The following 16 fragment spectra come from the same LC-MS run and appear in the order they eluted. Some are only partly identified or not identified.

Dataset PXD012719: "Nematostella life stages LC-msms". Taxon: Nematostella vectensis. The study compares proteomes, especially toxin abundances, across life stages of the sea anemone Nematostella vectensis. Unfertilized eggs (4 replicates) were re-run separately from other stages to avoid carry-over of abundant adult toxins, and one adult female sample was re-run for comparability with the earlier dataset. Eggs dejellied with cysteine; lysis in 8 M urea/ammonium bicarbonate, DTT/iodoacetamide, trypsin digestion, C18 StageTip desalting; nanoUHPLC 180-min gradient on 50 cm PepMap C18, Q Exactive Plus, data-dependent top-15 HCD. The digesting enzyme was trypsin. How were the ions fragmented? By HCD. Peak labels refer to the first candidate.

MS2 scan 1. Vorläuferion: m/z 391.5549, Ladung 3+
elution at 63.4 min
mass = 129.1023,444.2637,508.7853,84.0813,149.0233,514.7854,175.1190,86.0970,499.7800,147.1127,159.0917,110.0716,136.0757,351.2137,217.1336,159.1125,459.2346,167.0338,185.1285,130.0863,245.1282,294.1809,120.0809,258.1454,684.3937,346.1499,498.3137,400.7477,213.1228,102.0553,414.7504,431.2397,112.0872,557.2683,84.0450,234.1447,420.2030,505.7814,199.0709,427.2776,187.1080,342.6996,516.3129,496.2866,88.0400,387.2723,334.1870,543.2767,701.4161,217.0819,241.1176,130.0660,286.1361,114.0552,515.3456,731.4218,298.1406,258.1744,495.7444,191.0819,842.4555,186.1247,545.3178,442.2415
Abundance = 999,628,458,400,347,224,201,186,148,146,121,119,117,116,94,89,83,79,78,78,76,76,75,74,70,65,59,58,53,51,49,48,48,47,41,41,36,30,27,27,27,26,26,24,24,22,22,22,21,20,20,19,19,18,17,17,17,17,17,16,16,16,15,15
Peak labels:
175.1190	y1
515.3456	y4
258.1744	y4++
701.4161	y5
351.2137	y5++
400.7477	y6++
444.2637	y7++
508.7853	y8++
286.1361	b2
427.2776	y3-NH3
498.3137	y4-NH3
684.3937	y5-NH3
342.6996	y5-NH3++
129.1023	a1
258.1454	a2
159.1125	internal-SV-CO
185.1285	internal-AL
187.1080	internal-SV
199.0709	internal-ES-H2O
217.0819	internal-ES
84.0450	Imm-E-H2O
86.0970	Imm-L/I
102.0553	Imm-E
112.0872	Imm-R-NH3
159.0917	Imm-W
Proposed peptide: [+57.0215]-VESVWALRR
Probability correct: 0.85
Runners-up: anything else, probability 0.15
PTMs: carbamidomethylation on the N-terminus | Theoretical neutral mass: 1171.6462 Da | Error: -2.8 ppm | Protein: Vitellogenin (NEMVEDRAFT_v1g205229, A7S177) | Taxon: Nematostella vectensis | Precursor neutral mass: 1171.643 Da

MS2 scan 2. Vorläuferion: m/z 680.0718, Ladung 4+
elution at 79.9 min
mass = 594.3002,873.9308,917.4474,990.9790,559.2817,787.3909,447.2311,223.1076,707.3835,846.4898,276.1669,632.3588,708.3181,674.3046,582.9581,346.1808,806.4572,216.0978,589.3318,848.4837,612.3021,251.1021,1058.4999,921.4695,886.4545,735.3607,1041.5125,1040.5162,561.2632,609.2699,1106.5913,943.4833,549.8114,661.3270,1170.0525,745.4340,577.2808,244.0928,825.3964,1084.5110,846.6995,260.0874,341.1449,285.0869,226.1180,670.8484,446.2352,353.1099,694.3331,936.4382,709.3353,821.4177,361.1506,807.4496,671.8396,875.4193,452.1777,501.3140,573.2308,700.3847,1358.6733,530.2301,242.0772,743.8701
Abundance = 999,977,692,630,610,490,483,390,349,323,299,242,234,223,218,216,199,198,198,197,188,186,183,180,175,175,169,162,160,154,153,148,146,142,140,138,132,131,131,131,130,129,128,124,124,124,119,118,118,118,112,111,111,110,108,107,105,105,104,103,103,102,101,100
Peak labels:
346.1808	y3
447.2311	y4
594.3002	y5
707.3835	y6
806.4572	y7
921.4695	y8
1106.5913	y10
1358.6733	y12
743.8701	y13++
825.3964	y14++
873.9308	y15++
582.9581	y15+++
917.4474	y16++
990.9790	y17++
1040.5162	y18++
1170.0525	y21++
251.1021	b2
577.2808	y5-NH3
670.8484	y12-H2O++
735.3607	y13-NH3++
361.1506	b3-H2O
223.1076	a2
216.0978	internal-SQ
242.0772	internal-DGS-H2O
244.0928	internal-QD
260.0874	internal-DGS
Proposed peptide: YSQDGSVFSPYQHN[+0.9840]GKDVIFTGNR
Probability correct: 0.95
PTMs: deamidation on N14 | Theoretical neutral mass: 2716.2518 Da | Error: +2.3 ppm | Protein: Uncharacterized protein (NEMVEDRAFT_v1g247592, A7SV43) | Taxon: Nematostella vectensis | Precursor neutral mass: 2716.258 Da

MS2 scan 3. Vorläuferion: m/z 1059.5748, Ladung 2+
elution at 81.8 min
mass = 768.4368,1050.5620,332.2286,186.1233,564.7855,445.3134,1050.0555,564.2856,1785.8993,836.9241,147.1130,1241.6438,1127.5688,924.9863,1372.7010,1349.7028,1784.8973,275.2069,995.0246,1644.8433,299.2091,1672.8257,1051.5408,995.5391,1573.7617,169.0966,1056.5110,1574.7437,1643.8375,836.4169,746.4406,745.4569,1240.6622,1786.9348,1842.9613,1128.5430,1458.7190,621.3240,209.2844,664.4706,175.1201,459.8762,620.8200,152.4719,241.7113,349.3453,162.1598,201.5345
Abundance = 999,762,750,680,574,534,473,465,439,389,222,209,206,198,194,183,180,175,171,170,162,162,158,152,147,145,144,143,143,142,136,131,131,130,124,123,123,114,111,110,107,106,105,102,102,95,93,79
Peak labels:
147.1130	y1
275.2069	y2
332.2286	y3
445.3134	y4
745.4569	y7
768.4368	b8
1056.5110	b10
1127.5688	b11
564.2856	b11++
1240.6622	b12
620.8200	b12++
1458.7190	b14
836.4169	b16++
1784.8973	b17
1050.0555	p-NH3++
186.1233	internal-GK
299.2091	internal-IGK
564.7855	b11++ 13C
621.3240	b12++ 13C
836.9241	b16++ 13C
1050.5620	p-NH3++ 13C
1785.8993	b17 13C
Proposed peptide: RLAIGAADC[+57.0215]QALMSNVIGKK selected as M+2
Probability correct: 0.85
Runners-up: RLAIGAADC[+57.0215]QALMSN[+0.9840]VIGKK selected as M+1, probability 0.15
PTMs: carbamidomethylation on C9 | Theoretical neutral mass: 2115.1293 Da | Protein: Alpha-mannosidase (NEMVEDRAFT_v1g244860, A7SFA1) | Taxon: Nematostella vectensis | Precursor neutral mass: 2117.135 Da (M+2 peak)

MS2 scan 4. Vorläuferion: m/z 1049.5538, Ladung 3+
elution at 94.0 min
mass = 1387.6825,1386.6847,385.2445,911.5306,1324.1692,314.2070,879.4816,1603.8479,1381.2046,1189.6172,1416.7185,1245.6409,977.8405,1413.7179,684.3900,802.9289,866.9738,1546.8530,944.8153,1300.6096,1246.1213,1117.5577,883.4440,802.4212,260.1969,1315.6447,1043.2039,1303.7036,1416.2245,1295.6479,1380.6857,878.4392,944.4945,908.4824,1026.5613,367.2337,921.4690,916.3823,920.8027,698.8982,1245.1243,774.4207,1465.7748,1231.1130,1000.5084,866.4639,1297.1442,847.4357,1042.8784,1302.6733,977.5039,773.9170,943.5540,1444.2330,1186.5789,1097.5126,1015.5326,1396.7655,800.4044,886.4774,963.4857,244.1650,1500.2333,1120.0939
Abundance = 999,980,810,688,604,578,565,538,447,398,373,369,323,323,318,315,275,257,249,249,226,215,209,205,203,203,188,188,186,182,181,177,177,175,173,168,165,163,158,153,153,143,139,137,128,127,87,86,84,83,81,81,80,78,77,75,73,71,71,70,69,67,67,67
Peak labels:
260.1969	y2
684.3900	y6
911.5306	y8
1026.5613	y9
1189.6172	y10
1546.8530	y13
773.9170	y13++
1603.8479	y14
802.4212	y14++
866.4639	y15++
1245.1243	y21++
1295.6479	y22++
1324.1692	y23++
1380.6857	y24++
1416.2245	y25++
1465.7748	y26++
977.5039	y26+++
314.2070	b3
385.2445	b4
908.4824	b9
1186.5789	b11
1300.6096	b12
1413.7179	b13
1117.5577	b20++
1231.1130	b22++
1315.6447	y23-NH3++
367.2337	b4-H2O
1042.8784	p-H2O+++
1043.2039	p-NH3+++
774.4207	y13++ 13C
802.9289	y14++ 13C
977.8405	y26+++ 13C
1416.7185	y25++ 13C
Proposed peptide: TLVAIGTHDYDNIKGPFLYDARPPTEIK selected as M+2
Probability correct: 0.99
PTMs: none | Theoretical neutral mass: 3143.6291 Da | Protein: Phenylalanine--tRNA ligase beta subunit (NEMVEDRAFT_v1g188942, A7SEN4) | Taxon: Nematostella vectensis | Precursor neutral mass: 3145.640 Da (M+2 peak)

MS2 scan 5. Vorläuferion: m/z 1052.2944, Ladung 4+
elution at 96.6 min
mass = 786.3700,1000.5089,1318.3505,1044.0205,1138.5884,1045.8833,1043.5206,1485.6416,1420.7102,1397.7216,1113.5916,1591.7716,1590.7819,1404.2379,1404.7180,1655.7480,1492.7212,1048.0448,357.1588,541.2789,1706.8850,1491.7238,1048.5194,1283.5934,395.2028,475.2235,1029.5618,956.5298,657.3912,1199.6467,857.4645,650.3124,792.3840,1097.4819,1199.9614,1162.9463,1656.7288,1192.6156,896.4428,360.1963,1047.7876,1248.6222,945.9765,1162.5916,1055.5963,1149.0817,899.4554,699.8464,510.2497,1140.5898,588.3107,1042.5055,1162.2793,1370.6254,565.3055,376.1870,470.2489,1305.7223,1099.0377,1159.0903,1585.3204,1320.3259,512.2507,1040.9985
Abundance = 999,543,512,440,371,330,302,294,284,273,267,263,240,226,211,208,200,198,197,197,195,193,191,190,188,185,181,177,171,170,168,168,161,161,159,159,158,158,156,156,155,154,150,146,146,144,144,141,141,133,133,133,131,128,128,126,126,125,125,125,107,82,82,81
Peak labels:
360.1963	y3
475.2235	y4
786.3700	y7
899.4554	y8
1000.5089	y9
1113.5916	y10
1397.7216	y13
857.4645	y16++
1706.8850	y32++
1199.6467	y34+++
1318.3505	y37+++
792.3840	b7
650.3124	b12++
699.8464	b13++
1404.2379	b26++
1320.3259	b37+++
1149.0817	y22-H2O++
357.1588	internal-PC[+57.0215]V
395.2028	internal-AHVS
541.2789	internal-PC[+57.0215]VLA
Proposed peptide: HNPC[+57.0215]VLAPTTAHVSLYKGC[+57.0215]TILGMGKGNLITIPVDDNAR selected as M+2
Probability correct: 0.90
PTMs: carbamidomethylation on C4 and carbamidomethylation on C19 | Theoretical neutral mass: 4203.1391 Da | Precursor neutral mass: 4205.148 Da (M+2 peak)

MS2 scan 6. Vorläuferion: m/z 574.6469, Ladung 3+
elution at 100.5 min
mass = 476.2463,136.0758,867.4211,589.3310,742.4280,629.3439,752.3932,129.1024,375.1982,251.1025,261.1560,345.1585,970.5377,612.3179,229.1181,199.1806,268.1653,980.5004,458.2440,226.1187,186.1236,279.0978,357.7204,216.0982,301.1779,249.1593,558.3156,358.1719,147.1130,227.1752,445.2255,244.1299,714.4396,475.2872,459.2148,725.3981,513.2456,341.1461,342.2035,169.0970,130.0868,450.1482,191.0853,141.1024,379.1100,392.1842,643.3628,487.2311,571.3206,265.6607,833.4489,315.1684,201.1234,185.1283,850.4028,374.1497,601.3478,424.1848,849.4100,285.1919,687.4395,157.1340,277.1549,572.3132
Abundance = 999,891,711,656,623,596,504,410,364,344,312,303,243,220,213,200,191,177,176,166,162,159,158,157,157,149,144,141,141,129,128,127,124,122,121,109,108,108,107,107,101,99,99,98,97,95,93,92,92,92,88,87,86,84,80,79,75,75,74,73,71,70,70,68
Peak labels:
147.1130	y1
261.1560	y2
375.1982	y3
476.2463	y4
589.3310	y5
752.3932	y6
867.4211	y7
980.5004	y8
285.1919	b2
445.2255	b3
629.3439	b5
742.4280	b6
970.5377	b8
130.0868	y1-NH3
244.1299	y2-NH3
358.1719	y3-NH3
459.2148	y4-NH3
571.3206	y5-H2O
849.4100	y7-H2O
268.1653	b2-NH3
612.3179	b5-NH3
725.3981	b6-NH3
129.1024	a1
601.3478	a5
157.1340	internal-LA-CO
185.1283	internal-LA
199.1806	internal-LL-CO
201.1234	internal-LD-CO
216.0982	internal-TN
227.1752	internal-LL
229.1181	internal-LD
249.1593	internal-YL-CO
251.1025	internal-DY-CO
277.1549	internal-YL
279.0978	internal-DY
342.2035	internal-LLD
345.1585	internal-C[+57.0215]LA
392.1842	internal-LDY
458.2440	internal-C[+57.0215]LAL
136.0758	Imm-Y
Proposed peptide: [+57.0215]-VKC[+57.0215]LALLDYLTNNK
Probability correct: 0.45
Runners-up: VK[+57.0215]C[+57.0215]LALLDYLTNNK, probability 0.30; anything else, probability 0.25
Precursor neutral mass: 1720.919 Da

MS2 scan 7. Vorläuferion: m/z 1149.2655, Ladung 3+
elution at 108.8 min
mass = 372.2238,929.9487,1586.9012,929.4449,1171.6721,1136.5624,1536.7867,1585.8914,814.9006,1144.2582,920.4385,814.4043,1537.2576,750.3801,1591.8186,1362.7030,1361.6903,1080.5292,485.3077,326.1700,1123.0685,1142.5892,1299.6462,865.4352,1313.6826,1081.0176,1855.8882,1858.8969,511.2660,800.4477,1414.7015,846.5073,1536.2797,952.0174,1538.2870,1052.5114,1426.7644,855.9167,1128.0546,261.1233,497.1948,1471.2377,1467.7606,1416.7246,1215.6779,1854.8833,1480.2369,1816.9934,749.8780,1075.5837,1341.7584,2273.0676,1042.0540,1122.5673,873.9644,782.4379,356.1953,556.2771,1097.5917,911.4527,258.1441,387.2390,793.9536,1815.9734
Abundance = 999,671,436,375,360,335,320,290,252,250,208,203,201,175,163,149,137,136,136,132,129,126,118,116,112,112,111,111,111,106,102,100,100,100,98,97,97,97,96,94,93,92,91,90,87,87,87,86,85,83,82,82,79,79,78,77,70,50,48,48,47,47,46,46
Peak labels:
372.2238	y3
485.3077	y4
846.5073	y7
1171.6721	y10
1341.7584	y12
1585.8914	y14
1815.9734	y16
1591.8186	y28++
261.1233	b2
511.2660	b4
1361.6903	b12
749.8780	b13++
814.4043	b14++
929.4449	b16++
1136.5624	b20++
1536.2797	b27++
258.1441	y2-NH3
356.1953	b3-H2O
326.1700	b6-H2O++
855.9167	b15-H2O++
920.4385	b16-H2O++
1128.0546	b20-NH3++
1414.7015	b25-NH3++
1471.2377	b26-NH3++
1142.5892	p-NH3+++
497.1948	internal-HETE
750.3801	b13++ 13C
814.9006	b14++ 13C
929.9487	b16++ 13C
1362.7030	b12 13C
1536.7867	b27++ 13C
1586.9012	y14 13C
Proposed peptide: YPIHTGLQHSNIHETEPFGLPLDFTLLPQK selected as M+3
Probability correct: 0.90
PTMs: none | Theoretical neutral mass: 3441.7721 Da | Protein: Sulfatase N-terminal domain-containing protein (NEMVEDRAFT_v1g122073, A7SKV6) | Taxon: Nematostella vectensis | Precursor neutral mass: 3444.775 Da (M+3 peak)

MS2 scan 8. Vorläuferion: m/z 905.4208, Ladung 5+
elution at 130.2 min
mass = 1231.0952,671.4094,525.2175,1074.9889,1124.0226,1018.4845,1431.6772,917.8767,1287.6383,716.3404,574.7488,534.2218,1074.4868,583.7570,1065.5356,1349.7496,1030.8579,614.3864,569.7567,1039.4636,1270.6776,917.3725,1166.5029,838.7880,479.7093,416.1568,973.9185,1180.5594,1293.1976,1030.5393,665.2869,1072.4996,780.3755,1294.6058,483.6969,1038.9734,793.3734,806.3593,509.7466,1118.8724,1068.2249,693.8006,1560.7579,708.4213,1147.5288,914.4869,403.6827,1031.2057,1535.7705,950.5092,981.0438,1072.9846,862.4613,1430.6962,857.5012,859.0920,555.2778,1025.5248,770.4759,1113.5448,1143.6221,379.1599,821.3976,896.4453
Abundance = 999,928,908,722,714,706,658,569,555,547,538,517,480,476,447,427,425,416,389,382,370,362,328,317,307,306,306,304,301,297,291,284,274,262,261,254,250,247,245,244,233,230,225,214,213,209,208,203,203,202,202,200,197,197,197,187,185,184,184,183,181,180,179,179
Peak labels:
793.3734	y6
1018.4845	y8
509.7466	y8++
1147.5288	y9
1294.6058	y10
780.3755	y12++
1038.9734	y16++
1074.4868	y17++
1124.0226	y18++
1180.5594	y19++
1231.0952	y20++
1287.6383	y21++
896.4453	y22+++
1118.8724	y29+++
416.1568	b3
806.3593	b7
403.6827	b7++
483.6969	b8++
534.2218	b9++
1166.5029	b10
583.7570	b10++
665.2869	b11++
693.8006	b12++
917.3725	b17++
973.9185	b18++
525.2175	b9-H2O++
574.7488	b10-H2O++
917.8767	b17++ 13C
1074.9889	y17++ 13C
Proposed peptide: DHYPHGVC[+57.0215]TVYGSSTDGLITIVAC[+57.0215]LEDHKFEPQNFWNGR selected as M+3
Probability correct: 0.99
PTMs: carbamidomethylation on C8 and carbamidomethylation on C24 | Theoretical neutral mass: 4519.0750 Da | Precursor neutral mass: 4522.068 Da (M+3 peak)

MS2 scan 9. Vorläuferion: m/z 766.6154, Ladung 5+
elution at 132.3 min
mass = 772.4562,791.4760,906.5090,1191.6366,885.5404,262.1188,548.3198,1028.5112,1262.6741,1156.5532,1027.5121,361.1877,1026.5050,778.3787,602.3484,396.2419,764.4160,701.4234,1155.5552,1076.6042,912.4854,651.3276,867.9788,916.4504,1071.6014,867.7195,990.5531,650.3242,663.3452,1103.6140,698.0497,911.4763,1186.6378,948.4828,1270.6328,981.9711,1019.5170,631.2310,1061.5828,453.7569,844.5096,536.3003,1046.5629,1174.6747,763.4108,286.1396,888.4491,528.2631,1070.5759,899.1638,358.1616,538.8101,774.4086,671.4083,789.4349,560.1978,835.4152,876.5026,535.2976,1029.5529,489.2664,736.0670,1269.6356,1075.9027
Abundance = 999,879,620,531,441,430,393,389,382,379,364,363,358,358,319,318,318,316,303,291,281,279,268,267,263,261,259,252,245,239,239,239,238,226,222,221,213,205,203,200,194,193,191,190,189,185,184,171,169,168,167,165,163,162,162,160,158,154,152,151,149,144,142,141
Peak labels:
791.4760	y7
396.2419	y7++
906.5090	y8
453.7569	y8++
1076.6042	y10
538.8101	y10++
1191.6366	y11
1262.6741	y12
1070.5759	y20++
361.1877	b3
888.4491	b8
1061.5828	y20-H2O++
286.1396	internal-PST
528.2631	internal-PSTLE
548.3198	internal-PSHLI
Proposed peptide: VFNPSTLEFVNTLPKPHFLGVNIADGIDPSHLIPK selected as M+2
Probability correct: 0.35
Runners-up: VFNPSTLEFVN[+0.9840]TLPKPHFLGVNIADGIDPSHLIPK selected as M+1, probability 0.20; anything else, probability 0.45
Precursor neutral mass: 3828.041 Da (M+2 peak)

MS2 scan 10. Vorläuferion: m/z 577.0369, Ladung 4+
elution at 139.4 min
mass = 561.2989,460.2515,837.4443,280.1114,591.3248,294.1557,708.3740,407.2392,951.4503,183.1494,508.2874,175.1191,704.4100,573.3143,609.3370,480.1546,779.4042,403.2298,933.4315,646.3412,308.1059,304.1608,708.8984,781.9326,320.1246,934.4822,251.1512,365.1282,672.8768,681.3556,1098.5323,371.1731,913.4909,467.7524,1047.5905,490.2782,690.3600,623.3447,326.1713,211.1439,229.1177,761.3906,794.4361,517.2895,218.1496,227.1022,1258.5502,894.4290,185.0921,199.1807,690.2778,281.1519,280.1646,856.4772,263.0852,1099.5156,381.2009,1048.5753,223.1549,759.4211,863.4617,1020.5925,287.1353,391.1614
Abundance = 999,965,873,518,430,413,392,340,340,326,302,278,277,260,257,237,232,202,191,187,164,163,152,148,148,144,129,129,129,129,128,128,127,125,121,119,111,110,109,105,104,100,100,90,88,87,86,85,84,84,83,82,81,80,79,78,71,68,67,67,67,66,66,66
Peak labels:
175.1191	y1
304.1608	y2
403.2298	y3
460.2515	y4
561.2989	y5
281.1519	y5++
708.3740	y6
779.4042	y7
894.4290	y8
951.4503	y9
1258.5502	y11
294.1557	b2
407.2392	b3
508.2874	b4
609.3370	b5
837.4443	b7
467.7524	b8++
1047.5905	b9
287.1353	y2-NH3
690.3600	y6-H2O
761.3906	y7-H2O
381.2009	y7-H2O++
933.4315	y9-H2O
490.2782	b4-H2O
591.3248	b5-H2O
704.4100	b6-H2O
183.1494	internal-PI-CO
211.1439	internal-PI
223.1549	internal-HL-CO
229.1177	internal-ID
251.1512	internal-HL
280.1114	internal-C[+57.0215]F-CO
308.1059	internal-C[+57.0215]F
320.1246	internal-FGD
326.1713	internal-IDP
365.1282	internal-C[+57.0215]FG
371.1731	internal-PIC[+57.0215]
391.1614	internal-FGDA
480.1546	internal-C[+57.0215]FGD
Proposed peptide: [+43.0058]-LHLTTIDPIC[+57.0215]FGDAFTGVER
Probability correct: 0.85
Runners-up: anything else, probability 0.15
PTMs: carbamylation on the N-terminus and carbamidomethylation on C10 | Theoretical neutral mass: 2304.1209 Da | Error: -1.0 ppm | Protein: Vitellogenin (NEMVEDRAFT_v1g205229, A7S177) | Taxon: Nematostella vectensis | Precursor neutral mass: 2304.118 Da

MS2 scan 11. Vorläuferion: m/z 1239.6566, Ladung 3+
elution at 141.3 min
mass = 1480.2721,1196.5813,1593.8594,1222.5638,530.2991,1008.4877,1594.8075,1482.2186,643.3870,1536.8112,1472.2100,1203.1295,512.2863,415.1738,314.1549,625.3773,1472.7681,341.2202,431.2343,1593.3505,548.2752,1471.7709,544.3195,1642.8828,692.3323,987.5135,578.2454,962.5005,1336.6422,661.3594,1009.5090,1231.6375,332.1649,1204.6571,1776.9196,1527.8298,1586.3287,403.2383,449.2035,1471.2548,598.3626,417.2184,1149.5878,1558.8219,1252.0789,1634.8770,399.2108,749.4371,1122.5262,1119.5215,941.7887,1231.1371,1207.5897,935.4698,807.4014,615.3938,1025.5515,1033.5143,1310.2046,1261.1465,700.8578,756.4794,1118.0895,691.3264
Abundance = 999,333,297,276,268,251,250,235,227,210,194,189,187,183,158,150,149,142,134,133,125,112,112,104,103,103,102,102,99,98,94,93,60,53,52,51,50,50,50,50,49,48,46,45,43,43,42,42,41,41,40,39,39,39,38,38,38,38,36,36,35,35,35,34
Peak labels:
807.4014	y7
935.4698	y8
1149.5878	y10
1118.0895	y20++
1203.1295	y22++
1310.2046	y24++
1480.2721	y27++
1536.8112	y28++
1593.3505	y29++
1642.8828	y30++
332.1649	b3
431.2343	b4
530.2991	b5
643.3870	b6
756.4794	b7
1471.2548	y27-H2O++
1471.7709	y27-NH3++
314.1549	b3-H2O
512.2863	b5-H2O
625.3773	b6-H2O
403.2383	a4
615.3938	a6
417.2184	internal-SMVV
1593.8594	y29++ 13C
Proposed peptide: LSMVVLLPNEVDGLGKLESSLNKETLQEAMTSLR selected as M+2
Probability correct: 0.90
PTMs: none | Theoretical neutral mass: 3713.9583 Da | Protein: Serpin domain-containing protein (NEMVEDRAFT_v1g186693, A7S7S1) | Taxon: Nematostella vectensis | Precursor neutral mass: 3715.948 Da (M+2 peak)

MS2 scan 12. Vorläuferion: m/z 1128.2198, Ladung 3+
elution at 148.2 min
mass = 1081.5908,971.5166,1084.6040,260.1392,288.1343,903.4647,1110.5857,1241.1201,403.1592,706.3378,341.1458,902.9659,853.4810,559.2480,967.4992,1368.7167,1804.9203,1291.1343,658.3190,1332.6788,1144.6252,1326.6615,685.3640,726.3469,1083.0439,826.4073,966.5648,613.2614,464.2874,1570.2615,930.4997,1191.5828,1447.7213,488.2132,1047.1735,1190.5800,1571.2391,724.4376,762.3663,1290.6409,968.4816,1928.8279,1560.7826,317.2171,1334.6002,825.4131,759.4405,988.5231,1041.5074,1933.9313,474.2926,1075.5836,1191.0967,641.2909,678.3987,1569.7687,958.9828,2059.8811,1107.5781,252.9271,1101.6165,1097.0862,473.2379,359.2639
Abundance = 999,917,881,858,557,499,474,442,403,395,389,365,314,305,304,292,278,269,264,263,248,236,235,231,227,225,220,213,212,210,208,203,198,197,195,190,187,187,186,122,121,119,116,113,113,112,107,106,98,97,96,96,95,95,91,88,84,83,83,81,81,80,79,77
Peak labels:
930.4997	y8
1144.6252	y10
1332.6788	y12
1447.7213	y13
1560.7826	y14
1804.9203	y16
902.9659	y16++
967.4992	y17++
1190.5800	y21++
1241.1201	y22++
1290.6409	y23++
1569.7687	y28++
1933.9313	b17
958.9828	y17-NH3++
903.4647	y16++ 13C
1291.1343	y23++ 13C
1570.2615	y28++ 13C
Proposed peptide: EIPENFAVTSEMVEPFLDGMTLEEAINAKR selected as M+2
Probability correct: 0.85
Runners-up: anything else, probability 0.15
PTMs: none | Theoretical neutral mass: 3379.6316 Da | Protein: Arachidonate 5-lipoxygenase (NEMVEDRAFT_v1g229180, A7S1H7) | Taxon: Nematostella vectensis | Precursor neutral mass: 3381.638 Da (M+2 peak)

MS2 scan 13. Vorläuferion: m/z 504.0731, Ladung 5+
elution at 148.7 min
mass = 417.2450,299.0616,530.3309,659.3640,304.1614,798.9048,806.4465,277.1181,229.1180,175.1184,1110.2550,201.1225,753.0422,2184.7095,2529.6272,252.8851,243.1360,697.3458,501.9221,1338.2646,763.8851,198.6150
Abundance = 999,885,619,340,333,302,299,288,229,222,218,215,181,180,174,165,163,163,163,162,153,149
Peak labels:
175.1184	y1
304.1614	y2
417.2450	y3
530.3309	y4
659.3640	y5
806.4465	y6
697.3458	b13-H2O++
201.1225	internal-LD-CO
229.1180	internal-LD
243.1360	internal-EL
277.1181	internal-FE
Proposed peptide: IGKHELDIMSESAIAIFEIIER selected as M+2
Probability correct: 0.90
PTMs: none | Theoretical neutral mass: 2513.3200 Da | Protein: PurE domain-containing protein (NEMVEDRAFT_v1g142804, A7T273) | Taxon: Nematostella vectensis | Precursor neutral mass: 2515.329 Da (M+2 peak)

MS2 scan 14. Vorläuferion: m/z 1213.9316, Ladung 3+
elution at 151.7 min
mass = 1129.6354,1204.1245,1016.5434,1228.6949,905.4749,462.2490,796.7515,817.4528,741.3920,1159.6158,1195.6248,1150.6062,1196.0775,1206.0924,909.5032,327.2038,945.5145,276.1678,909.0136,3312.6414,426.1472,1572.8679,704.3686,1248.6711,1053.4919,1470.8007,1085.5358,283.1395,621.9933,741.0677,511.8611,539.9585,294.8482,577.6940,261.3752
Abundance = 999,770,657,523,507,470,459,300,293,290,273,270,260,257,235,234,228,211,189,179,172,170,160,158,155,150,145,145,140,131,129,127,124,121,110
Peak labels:
276.1678	y2
462.2490	y3
704.3686	y5
817.4528	y6
945.5145	y7
1016.5434	y8
1129.6354	y9
1228.6949	y10
1470.8007	y12
327.2038	b3
1053.4919	b10
Proposed peptide: LVNLGC[+57.0215]AMGHPSFVM[+15.9949]SNSFTNQVLAQIELWTR selected as M+3
Probability correct: 0.80
Runners-up: LVNLGC[+57.0215]AMGHPSFVM[+15.9949]SN[+0.9840]SFTNQVLAQIELWTR selected as M+2, probability 0.05; anything else, probability 0.15
Protein: Adenosylhomocysteinase (NEMVEDRAFT_v1g234207, A7RME1) | Taxon: Nematostella vectensis | Precursor neutral mass: 3638.773 Da (M+3 peak)

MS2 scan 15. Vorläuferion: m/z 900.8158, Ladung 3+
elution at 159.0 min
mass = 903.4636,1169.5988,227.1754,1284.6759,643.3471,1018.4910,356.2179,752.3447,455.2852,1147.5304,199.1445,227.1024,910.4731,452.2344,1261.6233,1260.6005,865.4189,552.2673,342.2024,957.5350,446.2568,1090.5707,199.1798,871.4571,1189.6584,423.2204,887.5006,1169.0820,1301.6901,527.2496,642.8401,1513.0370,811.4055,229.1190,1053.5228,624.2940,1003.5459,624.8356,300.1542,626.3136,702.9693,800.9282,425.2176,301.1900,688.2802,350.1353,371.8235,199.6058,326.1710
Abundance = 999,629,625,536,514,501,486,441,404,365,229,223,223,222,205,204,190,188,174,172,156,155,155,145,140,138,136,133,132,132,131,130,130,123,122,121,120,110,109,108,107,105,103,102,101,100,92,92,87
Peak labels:
903.4636	y8
452.2344	y8++
1018.4910	y9
1147.5304	y10
1260.6005	y11
227.1754	b2
356.2179	b3
455.2852	b4
1284.6759	y23-NH3++
199.1798	a2
199.1445	internal-VV
229.1190	internal-EV
342.2024	internal-LEV
527.2496	internal-PDTNV
626.3136	internal-PDTNVV
Proposed peptide: ILEVLGPTQLFNLLEDPDTNVVMK selected as M+2
Probability correct: 0.55
Runners-up: ILEVLGPTQLFN[+0.9840]LLEDPDTNVVMK selected as M+1, probability 0.25; ILEVLGPTQ[+0.9840]LFNLLEDPDTNVVMK selected as M+1, probability 0.05
Protein: Armadillo repeat-containing protein 8 (NEMVEDRAFT_v1g162089, A7RRY8) | Taxon: Nematostella vectensis | Precursor neutral mass: 2699.426 Da (M+2 peak)

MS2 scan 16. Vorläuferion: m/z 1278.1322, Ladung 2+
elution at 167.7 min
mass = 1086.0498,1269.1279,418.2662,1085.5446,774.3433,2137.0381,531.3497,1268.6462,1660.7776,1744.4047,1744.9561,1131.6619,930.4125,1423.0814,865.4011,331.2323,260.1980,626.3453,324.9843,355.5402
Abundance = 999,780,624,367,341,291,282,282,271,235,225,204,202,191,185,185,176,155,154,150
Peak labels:
260.1980	y2
331.2323	y3
418.2662	y4
531.3497	y5
1085.5446	y18++
774.3433	b13++
1660.7776	b14
2137.0381	b18
930.4125	b16-NH3++
1268.6462	p-H2O++
1269.1279	p-NH3++
1086.0498	y18++ 13C
Proposed peptide: APTDTREEELFEEIESFISALK selected as M+1
Probability correct: 0.90
PTMs: none | Theoretical neutral mass: 2553.2486 Da | Protein: Translation initiation factor eIF2B subunit beta (NEMVEDRAFT_v1g240614, A7RTR4) | Taxon: Nematostella vectensis | Precursor neutral mass: 2554.250 Da (M+1 peak)